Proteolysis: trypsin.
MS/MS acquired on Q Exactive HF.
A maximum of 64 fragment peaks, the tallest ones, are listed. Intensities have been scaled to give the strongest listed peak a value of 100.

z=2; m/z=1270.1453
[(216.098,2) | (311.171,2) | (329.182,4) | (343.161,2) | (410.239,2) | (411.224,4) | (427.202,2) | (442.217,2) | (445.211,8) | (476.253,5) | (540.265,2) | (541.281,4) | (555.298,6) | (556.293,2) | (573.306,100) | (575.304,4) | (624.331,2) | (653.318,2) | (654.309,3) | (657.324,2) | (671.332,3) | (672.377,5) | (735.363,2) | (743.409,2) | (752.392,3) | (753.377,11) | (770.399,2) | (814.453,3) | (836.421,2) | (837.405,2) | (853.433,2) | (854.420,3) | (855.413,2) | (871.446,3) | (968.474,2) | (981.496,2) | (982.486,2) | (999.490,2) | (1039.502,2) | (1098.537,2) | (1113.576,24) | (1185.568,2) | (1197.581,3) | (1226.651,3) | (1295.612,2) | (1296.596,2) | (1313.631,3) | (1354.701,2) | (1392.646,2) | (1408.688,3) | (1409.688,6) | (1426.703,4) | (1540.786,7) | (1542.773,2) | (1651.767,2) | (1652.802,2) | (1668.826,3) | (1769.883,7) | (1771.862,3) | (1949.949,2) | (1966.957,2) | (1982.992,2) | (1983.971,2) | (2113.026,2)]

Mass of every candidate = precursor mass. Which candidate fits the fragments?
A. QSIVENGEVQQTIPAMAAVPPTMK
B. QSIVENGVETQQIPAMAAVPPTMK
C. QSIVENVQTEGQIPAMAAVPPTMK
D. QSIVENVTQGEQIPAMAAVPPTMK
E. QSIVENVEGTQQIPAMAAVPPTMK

Answer: D (QSIVENVTQGEQIPAMAAVPPTMK). Count of matched b and y ions: 14 for A, 16 for B, 19 for C, 21 for D and 18 for E.

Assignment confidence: firm
Peak labels:
216.098  b2
311.171  b3-H2O
329.182  b3
343.161  int(VEN)
410.239  b4-H2O
411.224  b4-NH3
427.202  int(PPTM)
476.253  y4
540.265  b5-NH3
541.281  int(PAMAAV)
555.298  y5-H2O
573.306  y5
653.318  b6-H2O
654.309  b6-NH3
671.332  b6
672.377  y6
743.409  y7
752.392  b7-H2O
753.377  b7-NH3
770.399  b7
814.453  y8
853.433  b8-H2O
854.420  b8-NH3
871.446  b8
981.496  b9-H2O
982.486  b9-NH3
999.490  y10-NH3
1039.502  b10-NH3
1113.576  y11
1185.568  b11
1197.581  y23-NH3²⁺
1226.651  y12
1295.612  b12-H2O
1296.596  b12-NH3
1313.631  b12
1354.701  y13
1408.688  b13-H2O
1409.688  b13-NH3
1426.703  b13
1540.786  y15
1668.826  y16
1769.883  y17
1949.949  b19-NH3
1966.957  b19
1982.992  y19